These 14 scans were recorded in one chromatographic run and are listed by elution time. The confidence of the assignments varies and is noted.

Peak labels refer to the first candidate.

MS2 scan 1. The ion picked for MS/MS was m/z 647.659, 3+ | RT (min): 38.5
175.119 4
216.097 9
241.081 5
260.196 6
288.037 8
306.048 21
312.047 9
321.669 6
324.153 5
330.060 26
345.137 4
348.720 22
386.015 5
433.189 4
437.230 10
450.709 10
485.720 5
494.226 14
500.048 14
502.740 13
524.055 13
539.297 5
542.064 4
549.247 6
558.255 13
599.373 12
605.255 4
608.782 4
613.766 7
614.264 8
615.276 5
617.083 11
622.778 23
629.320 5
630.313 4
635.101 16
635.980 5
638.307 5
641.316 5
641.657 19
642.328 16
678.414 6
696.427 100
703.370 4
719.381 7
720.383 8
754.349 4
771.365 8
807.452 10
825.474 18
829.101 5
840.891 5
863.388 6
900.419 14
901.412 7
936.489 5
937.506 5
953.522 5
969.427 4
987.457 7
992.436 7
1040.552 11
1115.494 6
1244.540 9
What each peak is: y2 (260.196); y5 (599.373); y6 (696.427); y6²⁺ (348.720); y7 (825.474); y8 (953.522); y9 (1040.552); b5 (642.328); b5²⁺ (321.669); b6 (771.365); b7 (900.419); b7²⁺ (450.709); b8 (987.457); b8²⁺ (494.226); b9 (1115.494); b9²⁺ (558.255); b10 (1244.540); b10²⁺ (622.778); b14²⁺ (840.891); y6-H2O (678.414); y7-H2O (807.452); y8-NH3 (936.489); b6-NH3 (754.349); b8-H2O (969.427); b8-NH3²⁺ (485.720); b9-H2O²⁺ (549.247); b10-H2O²⁺ (613.766); b10-NH3²⁺ (614.264); precursor-H2O³⁺ (641.316); precursor-NH3³⁺ (641.657); int. SQ (216.097); int. EPP (324.153); int. ESQ (345.137)
First choice: RKNQDEESQEPPELLK picked at isotope +1 (0.99)
Mods: none | Intensity explained: 62% | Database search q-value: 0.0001 | Order not fixed by the main ion series: R1-D5, P12-L14, L15-K16

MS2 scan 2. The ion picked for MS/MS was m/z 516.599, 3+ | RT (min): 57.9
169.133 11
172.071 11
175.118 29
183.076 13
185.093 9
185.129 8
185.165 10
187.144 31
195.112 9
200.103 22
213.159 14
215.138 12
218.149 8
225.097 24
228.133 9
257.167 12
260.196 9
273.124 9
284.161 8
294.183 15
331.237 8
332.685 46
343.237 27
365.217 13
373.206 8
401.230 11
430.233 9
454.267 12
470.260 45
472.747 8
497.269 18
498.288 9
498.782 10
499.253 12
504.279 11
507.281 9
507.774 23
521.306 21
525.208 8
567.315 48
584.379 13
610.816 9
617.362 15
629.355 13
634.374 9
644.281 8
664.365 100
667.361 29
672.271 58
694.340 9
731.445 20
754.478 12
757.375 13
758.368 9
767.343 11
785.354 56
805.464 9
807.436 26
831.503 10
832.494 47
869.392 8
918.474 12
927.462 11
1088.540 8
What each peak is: y3 (373.206); y4 (470.260); y5 (567.315); y5²⁺ (284.161); y6 (664.365); y6²⁺ (332.685); b2 (225.097); b5 (525.208); b6 (672.271); b7 (785.354); b7-H2O (767.343); a6 (644.281)
First choice: HSQN(+0.98)GFIVPPPPEK (0.85); alternatively HSQ(+0.98)NGFIVPPPPEK (0.10)
The site of the modification is ambiguous.
Mods: deamidation on N4 | Intensity explained: 37% | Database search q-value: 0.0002 | Source protein: Sorting nexin-1 (Snx1, G3H530) | Order not fixed by the main ion series: H1-S2, Q3-G5, P12-K14

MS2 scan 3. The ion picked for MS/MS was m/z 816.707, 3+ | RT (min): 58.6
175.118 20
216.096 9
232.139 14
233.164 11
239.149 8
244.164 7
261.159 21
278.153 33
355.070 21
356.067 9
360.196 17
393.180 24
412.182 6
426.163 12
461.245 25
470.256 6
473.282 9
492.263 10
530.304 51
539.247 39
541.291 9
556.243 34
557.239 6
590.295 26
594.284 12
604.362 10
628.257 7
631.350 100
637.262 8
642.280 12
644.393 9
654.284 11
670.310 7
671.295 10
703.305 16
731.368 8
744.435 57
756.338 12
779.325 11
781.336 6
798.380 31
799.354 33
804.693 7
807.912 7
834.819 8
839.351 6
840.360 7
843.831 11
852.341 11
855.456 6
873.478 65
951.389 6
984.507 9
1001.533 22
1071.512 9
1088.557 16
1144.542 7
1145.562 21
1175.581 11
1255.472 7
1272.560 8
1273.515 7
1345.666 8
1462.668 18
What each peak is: y1 (175.118); y2 (232.139); y3 (360.196); y4 (473.282); y5 (530.304); y6 (631.350); y7 (744.435); y8 (873.478); y9 (1001.533); y10 (1088.557); y11 (1175.581); y14 (1462.668); b15²⁺ (852.341); y8-H2O (855.456); y9-NH3 (984.507); y9-H2O²⁺ (492.263); b2-H2O (239.149); b5-H2O (539.247); b6-NH3 (654.284); b7-NH3 (840.360); b11-NH3²⁺ (628.257); b15-NH3²⁺ (843.831); int. SQ (216.096)
First choice: QKDQGNWQDGDSSQEITGLQGR picked at isotope +1 (0.65); alternatively QKDQGN(+0.98)WQDGDSSQEITGLQGR (0.20); alternatively QKDQGNWQ(+0.98)DGDSSQEITGLQGR (0.05)
The extra dalton could be deamidation or an isotope peak.

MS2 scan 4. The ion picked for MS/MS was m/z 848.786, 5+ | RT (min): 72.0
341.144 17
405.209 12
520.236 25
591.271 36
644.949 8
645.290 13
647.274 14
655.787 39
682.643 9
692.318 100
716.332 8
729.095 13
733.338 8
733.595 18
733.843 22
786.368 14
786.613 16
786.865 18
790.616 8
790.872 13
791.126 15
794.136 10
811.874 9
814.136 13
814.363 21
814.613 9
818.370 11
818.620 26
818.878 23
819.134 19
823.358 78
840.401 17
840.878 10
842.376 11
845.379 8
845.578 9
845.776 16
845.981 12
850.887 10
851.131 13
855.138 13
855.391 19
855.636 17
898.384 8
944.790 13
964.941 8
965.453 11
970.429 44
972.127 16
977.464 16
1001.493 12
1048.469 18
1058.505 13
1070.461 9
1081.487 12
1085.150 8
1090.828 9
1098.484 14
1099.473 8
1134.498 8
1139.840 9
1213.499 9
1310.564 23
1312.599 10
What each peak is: y3 (405.209); y4 (520.236); y5 (591.271); y6 (692.318); y7 (823.358); y8 (970.429); y9 (1098.484); y10 (1213.499); y11 (1310.564); y11²⁺ (655.787); y14²⁺ (814.363); y18²⁺ (1048.469); b16²⁺ (898.384); b17³⁺ (644.949); b18³⁺ (682.643); b26³⁺ (977.464); b29³⁺ (1090.828); b30³⁺ (1139.840); y11-NH3²⁺ (647.274); precursor-NH3⁵⁺ (845.379); int. PDQ (341.144); precursor-NH3⁵⁺ M+1 (845.578); precursor-NH3⁵⁺ M+2 (845.776); precursor-NH3⁵⁺ M+3 (845.981)
First choice: KPS(+79.97)ELNGEASKSQEMVHLVNKEPSETPDQFMTADETR (0.35); alternatively KPSELNGEAS(+79.97)KSQEMVHLVNKEPSETPDQFMTADETR (0.20); alternatively KPSELNGEASKS(+79.97)QEMVHLVNKEPSETPDQFMTADETR (0.10); alternatively KPSELNGEASKSQEMVHLVNKEPS(+79.97)ETPDQFMTADETR (0.05)
The site of the modification is ambiguous.

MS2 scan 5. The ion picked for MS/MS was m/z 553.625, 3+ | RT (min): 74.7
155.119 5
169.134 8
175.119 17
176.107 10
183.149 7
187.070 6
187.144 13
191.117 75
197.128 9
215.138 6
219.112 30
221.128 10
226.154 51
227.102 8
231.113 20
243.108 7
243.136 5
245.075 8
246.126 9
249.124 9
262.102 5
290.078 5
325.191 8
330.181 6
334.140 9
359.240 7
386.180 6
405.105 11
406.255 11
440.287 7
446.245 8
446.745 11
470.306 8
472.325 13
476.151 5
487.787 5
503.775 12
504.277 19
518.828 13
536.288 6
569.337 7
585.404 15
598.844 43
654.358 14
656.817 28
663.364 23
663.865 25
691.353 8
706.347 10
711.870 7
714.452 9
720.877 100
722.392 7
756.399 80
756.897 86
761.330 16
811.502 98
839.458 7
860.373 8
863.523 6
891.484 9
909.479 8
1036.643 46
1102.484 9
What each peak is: y1 (175.119); y3 (359.240); y4 (472.325); y5 (585.404); y6 (714.452); y7 (811.502); y7²⁺ (406.255); y8²⁺ (470.306); y9 (1036.643); y9²⁺ (518.828); y10²⁺ (598.844); y11²⁺ (663.364); y12²⁺ (720.877); y13²⁺ (756.399); b2 (219.112); b3 (334.140); y11-H2O²⁺ (654.358); y12-H2O²⁺ (711.870); a2 (191.117); int. AD (187.070); int. PK (226.154); int. PE (227.102); int. DE (245.075); int. EC(+57.02) (290.078); int. DEC(+57.02) (405.105); y11²⁺ M+1 (663.865); y13²⁺ M+1 (756.897)
First choice: FADEC(+57.02)PKPELLAIR (0.99)
Mods: carbamidomethylation on C5 | Intensity explained: 71% | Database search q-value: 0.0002 | Order not fixed by the main ion series: A12-I13

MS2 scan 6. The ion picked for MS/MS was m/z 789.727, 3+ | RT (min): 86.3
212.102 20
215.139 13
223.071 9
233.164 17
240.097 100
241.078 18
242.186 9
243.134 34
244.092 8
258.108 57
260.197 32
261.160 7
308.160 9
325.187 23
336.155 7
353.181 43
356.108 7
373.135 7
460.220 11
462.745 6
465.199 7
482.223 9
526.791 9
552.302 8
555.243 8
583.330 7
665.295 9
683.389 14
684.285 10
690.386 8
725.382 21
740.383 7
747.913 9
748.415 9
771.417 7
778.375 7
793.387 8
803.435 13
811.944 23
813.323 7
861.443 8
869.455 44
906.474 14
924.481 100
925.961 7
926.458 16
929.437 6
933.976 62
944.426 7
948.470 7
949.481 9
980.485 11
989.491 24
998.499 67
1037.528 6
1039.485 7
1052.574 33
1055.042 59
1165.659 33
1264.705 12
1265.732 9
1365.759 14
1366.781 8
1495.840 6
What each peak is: y2 (260.197); y4 (552.302); y7 (924.481); y7²⁺ (462.745); y8 (1052.574); y8²⁺ (526.791); y9 (1165.659); y9²⁺ (583.330); y11²⁺ (683.389); y12²⁺ (747.913); y13²⁺ (811.944); y14²⁺ (869.455); y15²⁺ (933.976); y16²⁺ (998.499); y17²⁺ (1055.042); b2 (258.108); y2-H2O (242.186); y7-H2O (906.474); y13-NH3²⁺ (803.435); b2-H2O (240.097); b2-NH3 (241.078); b3-H2O (353.181); b4-H2O (482.223); int. LE-CO (215.139); int. LE (243.134); int. DQ (244.092); int. EDQ (373.135); int. PQFYE (665.295); int. PQFYEI (778.375); y12²⁺ M+1 (748.415)
First choice: EQLEEDQETVLKPQFYEIK picked at isotope +1 (0.99)
Mods: none | Intensity explained: 71% | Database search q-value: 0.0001 | Source protein: Nucleolar protein 10 (Nol10, G3HB02) | Order not fixed by the main ion series: E1-Q2, T9-V10, P13-F15, Y16-E17, I18-K19

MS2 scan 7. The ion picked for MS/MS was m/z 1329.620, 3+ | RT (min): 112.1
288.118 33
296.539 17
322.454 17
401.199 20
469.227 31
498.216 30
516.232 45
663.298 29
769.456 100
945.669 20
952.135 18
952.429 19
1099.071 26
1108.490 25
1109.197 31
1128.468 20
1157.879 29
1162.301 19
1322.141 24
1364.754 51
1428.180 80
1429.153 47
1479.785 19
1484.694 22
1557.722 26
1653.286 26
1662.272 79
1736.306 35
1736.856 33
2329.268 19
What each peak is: y8 (769.456); y15 (1364.754); y16 (1479.785); y28²⁺ (1322.141); y30²⁺ (1428.180); y34²⁺ (1662.272); b3 (288.118); b4 (401.199); b5 (516.232); b6 (663.298); y34-H2O²⁺ (1653.286); b5-H2O (498.216); int. PLEE (469.227)
First choice: SAELDFPLEEPDSMGGDSGSLDEKDPLGGEAAPGALGQVK picked at isotope +1 (0.60)

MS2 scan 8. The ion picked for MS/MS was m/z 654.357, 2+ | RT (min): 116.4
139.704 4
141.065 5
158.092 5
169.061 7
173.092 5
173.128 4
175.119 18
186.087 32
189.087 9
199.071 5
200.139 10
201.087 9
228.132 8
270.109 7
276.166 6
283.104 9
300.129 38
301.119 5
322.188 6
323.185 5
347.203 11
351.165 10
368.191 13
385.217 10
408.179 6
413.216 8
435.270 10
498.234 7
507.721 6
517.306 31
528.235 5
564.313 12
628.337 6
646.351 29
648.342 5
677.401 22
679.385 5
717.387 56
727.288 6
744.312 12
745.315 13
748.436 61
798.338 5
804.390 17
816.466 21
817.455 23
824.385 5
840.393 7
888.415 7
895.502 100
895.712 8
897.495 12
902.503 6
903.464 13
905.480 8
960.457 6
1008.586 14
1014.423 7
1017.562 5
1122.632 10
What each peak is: y1 (175.119); y2 (322.188); y3 (435.270); y4 (564.313); y5 (677.401); y6 (748.436); y7 (895.502); y8 (1008.586); y9 (1122.632); b2 (186.087); b3 (300.129); b4 (413.216); b2-NH3 (169.061); b3-NH3 (283.104); a2 (158.092); a4 (385.217); int. NL-CO (200.139); int. NL (228.132)
First choice: ANNLFALELFR (0.99)
Mods: none | Intensity explained: 47% | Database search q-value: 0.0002 | Source protein: Leukocyte elastase inhibitor (Serpinb1, G3GWX6) | Order not fixed by the main ion series: A1-N2

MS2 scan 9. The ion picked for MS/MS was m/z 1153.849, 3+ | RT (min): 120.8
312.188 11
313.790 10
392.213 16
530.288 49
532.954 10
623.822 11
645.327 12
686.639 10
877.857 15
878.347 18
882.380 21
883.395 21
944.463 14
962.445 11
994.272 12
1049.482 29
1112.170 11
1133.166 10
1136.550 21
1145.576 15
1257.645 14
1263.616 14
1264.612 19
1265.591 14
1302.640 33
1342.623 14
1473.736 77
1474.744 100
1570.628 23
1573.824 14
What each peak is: y5 (530.288); y6 (645.327); y9 (962.445); y10 (1049.482); y12 (1263.616); y14 (1473.736); b8 (882.380); y12 M+1 (1264.612); y14 M+1 (1474.744)
First choice: FC(+57.02)ASGPYVGEDC(+57.02)PQWMVPITISTSEDPSQAK picked at isotope +2 (0.55)

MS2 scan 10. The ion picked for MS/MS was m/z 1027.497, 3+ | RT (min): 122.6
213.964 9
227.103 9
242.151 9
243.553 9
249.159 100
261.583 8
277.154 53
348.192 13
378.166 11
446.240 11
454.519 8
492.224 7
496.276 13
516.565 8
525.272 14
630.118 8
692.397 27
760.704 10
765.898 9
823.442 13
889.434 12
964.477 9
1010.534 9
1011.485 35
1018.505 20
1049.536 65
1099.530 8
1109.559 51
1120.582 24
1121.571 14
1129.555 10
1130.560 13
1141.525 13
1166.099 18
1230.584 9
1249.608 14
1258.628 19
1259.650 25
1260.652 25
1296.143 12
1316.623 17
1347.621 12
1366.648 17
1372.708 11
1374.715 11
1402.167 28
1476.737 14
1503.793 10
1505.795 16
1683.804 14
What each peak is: y4 (496.276); y6 (692.397); y7 (823.442); y9 (1049.536); y9²⁺ (525.272); y10 (1120.582); y11 (1249.608); y13 (1476.737); y24²⁺ (1366.648); y25²⁺ (1402.167); b2 (277.154); b3 (348.192); a2 (249.159); int. PE (227.103)
First choice: YLATGDFDGNLHIWNLEAPEMPVYSVK picked at isotope +1 (0.80); alternatively YLATGDFDGN(+0.98)LHIWNLEAPEMPVYSVK (0.05)
The extra dalton could be deamidation or an isotope peak.
Source protein: Dynein axonemal assembly factor 10 (Dnaaf10, G3HEG2)

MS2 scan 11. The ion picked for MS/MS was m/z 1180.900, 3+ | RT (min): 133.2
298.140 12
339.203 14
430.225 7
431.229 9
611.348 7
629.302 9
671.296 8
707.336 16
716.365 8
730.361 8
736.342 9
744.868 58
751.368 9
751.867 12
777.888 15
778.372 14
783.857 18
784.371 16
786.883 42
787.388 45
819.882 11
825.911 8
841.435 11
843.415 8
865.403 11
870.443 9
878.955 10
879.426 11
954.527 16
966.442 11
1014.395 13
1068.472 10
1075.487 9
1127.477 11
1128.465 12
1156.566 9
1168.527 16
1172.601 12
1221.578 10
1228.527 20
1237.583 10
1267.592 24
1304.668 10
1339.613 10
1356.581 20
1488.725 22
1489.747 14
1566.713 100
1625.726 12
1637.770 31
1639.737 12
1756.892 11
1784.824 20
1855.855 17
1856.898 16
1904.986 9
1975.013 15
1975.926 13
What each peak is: y8 (1014.395); y9 (1127.477); y10 (1228.527); y11 (1356.581); y13 (1566.713); y13²⁺ (783.857); y14 (1637.770); y15 (1784.824); y16 (1855.855); b4 (431.229); b8 (841.435); b9 (954.527); b11 (1172.601); b14²⁺ (751.368); b15²⁺ (786.883); b16²⁺ (843.415); b17 (1756.892); b17²⁺ (878.955); b19 (1975.013); b15-H2O²⁺ (777.888); b15-NH3²⁺ (778.372); b17-NH3²⁺ (870.443); int. PEA (298.140); int. PLQ (339.203); b14²⁺ M+1 (751.867); b15²⁺ M+1 (787.388)
First choice: KSSQPEALLSMTNNALAFAPLQTLTDEEMMMK (0.90)
Mods: none | Intensity explained: 55% | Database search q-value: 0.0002 | Order not fixed by the main ion series: K1-Q4, P5-L8, S10-M11, T12-N14, P20-L21, T25-K32

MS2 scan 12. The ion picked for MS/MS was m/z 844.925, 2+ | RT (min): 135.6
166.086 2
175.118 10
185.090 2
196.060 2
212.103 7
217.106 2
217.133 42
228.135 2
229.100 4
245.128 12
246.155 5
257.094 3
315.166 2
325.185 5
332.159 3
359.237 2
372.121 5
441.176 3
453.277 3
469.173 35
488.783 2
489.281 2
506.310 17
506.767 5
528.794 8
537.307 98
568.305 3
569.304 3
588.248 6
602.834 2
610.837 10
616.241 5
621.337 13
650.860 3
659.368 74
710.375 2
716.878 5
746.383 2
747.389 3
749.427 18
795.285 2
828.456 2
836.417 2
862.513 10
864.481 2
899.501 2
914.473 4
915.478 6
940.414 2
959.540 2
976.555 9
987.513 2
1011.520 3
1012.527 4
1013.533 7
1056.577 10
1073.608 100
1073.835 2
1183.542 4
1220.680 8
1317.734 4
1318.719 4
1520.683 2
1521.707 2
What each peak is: y1 (175.118); y2 (246.155); y3 (359.237); y4 (506.310); y5 (621.337); y6 (749.427); y7 (862.513); y8 (976.555); y8²⁺ (488.783); y9 (1073.608); y9²⁺ (537.307); y10 (1220.680); y10²⁺ (610.837); y11 (1317.734); y11²⁺ (659.368); y12²⁺ (716.878); b2 (257.094); b3 (372.121); b4 (469.173); b5 (616.241); b8 (940.414); b10 (1183.542); y4-NH3 (489.281); y8-NH3 (959.540); y9-NH3 (1056.577); y9-NH3²⁺ (528.794); y11-NH3²⁺ (650.860); a2 (229.100); a4 (441.176); a5 (588.248); precursor-NH3²⁺ (836.417); int. PN (212.103); int. PF-CO (217.133); int. NL (228.135); int. PF (245.128); int. PNL (325.185); int. PNLKD (568.305); int. PFPNL (569.304)
First choice: C(+39.99)LDPFPNLKDFLAR (0.75)

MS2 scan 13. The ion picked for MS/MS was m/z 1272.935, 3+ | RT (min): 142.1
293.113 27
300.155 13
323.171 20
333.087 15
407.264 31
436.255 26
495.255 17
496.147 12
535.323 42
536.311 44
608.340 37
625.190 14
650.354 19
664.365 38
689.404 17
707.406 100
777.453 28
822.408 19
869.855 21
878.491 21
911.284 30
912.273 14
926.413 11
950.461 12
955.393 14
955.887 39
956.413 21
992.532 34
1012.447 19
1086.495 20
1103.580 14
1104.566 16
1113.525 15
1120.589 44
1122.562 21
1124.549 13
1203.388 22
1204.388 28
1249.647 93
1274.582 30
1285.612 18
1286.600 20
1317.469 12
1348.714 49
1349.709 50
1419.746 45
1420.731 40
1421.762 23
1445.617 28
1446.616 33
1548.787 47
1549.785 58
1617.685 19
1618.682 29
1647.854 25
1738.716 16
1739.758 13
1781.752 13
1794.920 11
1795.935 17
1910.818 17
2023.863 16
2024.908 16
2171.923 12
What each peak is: y3 (407.264); y4 (536.311); y5 (664.365); y6 (777.453); y7 (878.491); y8 (992.532); y9 (1120.589); y10 (1249.647); y11 (1348.714); y12 (1419.746); y13 (1548.787); y14 (1647.854); y15 (1794.920); b5 (495.255); b6 (608.340); b7 (707.406); b11 (1122.562); b12 (1285.612); b13 (1445.617); b15 (1617.685); y9-NH3 (1103.580); b7-H2O (689.404); int. YE (293.113); int. VEA (300.155); int. PPQ (323.171); int. C(+57.02)GD (333.087); int. PPQI (436.255); int. YC(+57.02)GD (496.147); int. PPQIV (535.323); int. PPQIVN(+0.98) (650.354); y11 M+1 (1349.709); b13 M+1 (1446.616); y13 M+1 (1549.785); b15 M+1 (1618.682); y15 M+1 (1795.935)
First choice: ATPPQIVN(+0.98)GDQYC(+57.02)GDYELFVEAVEQNTLQEFLK (0.75); alternatively ATPPQIVNGDQ(+0.98)YC(+57.02)GDYELFVEAVEQNTLQEFLK (0.10)
The site of the modification is ambiguous.
Source protein: SH3 domain-binding glutamic acid-rich-like protein (Sh3bgrl3, G3I3D5)

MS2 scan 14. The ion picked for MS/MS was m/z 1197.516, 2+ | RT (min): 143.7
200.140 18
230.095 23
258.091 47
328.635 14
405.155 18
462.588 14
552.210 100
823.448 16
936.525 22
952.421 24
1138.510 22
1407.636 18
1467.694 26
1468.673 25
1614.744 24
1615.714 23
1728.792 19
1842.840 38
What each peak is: y4 (552.210); b8 (952.421); b9 (1138.510); b12 (1467.694); b13 (1614.744); b14 (1728.792); b15 (1842.840); a2 (200.140); int. PC(+57.02)-CO (230.095); int. PC(+57.02) (258.091)
First choice: NLPDMMHLWSEIFNNPC(+57.02)FE (0.90)
Mods: carbamidomethylation on C17 | Intensity explained: 70% | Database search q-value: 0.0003 | Order not fixed by the main ion series: N1-L8, S10-I12, P16-E19

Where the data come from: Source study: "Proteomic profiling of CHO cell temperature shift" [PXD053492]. The sample originates from Cricetulus griseus. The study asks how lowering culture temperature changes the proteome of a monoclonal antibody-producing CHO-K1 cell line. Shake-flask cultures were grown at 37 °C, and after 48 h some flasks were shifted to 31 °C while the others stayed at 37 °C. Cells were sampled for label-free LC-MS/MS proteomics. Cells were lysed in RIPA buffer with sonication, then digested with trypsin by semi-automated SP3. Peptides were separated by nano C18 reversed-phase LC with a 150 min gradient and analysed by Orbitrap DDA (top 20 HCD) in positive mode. Sample conditions: strain: CHO-K1 (monoclonal antibody producing); material: cells; medium: SFM-II; treatment: 37 °C (no shift). The proteins underwent trypsin digestion. Run on Orbitrap Eclipse, fragmented with HCD.